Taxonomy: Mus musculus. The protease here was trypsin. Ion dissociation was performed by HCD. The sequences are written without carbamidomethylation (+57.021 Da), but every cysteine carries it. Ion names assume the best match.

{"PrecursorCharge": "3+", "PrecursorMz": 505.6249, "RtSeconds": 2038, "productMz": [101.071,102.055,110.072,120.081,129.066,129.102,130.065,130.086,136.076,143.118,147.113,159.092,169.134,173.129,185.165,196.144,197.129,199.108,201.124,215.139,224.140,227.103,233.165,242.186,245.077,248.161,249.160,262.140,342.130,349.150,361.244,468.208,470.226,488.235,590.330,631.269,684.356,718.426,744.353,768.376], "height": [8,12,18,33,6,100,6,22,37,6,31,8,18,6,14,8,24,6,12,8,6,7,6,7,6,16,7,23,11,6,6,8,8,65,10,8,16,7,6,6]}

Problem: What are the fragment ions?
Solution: y1 +K = 147.113, y2 +D = 262.140, y4 +PE = 488.235, y6 +PV = 684.356, b5 = 590.330, b6 +K = 718.426, y1-H2O = 129.102, y1-NH3 = 130.086, y4-H2O = 470.226, internal PED = 342.130, internal YNA = 349.150, imm E = 102.055, imm Y = 136.076

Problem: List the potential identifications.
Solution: KYNALKIPVPEDK, probability 99%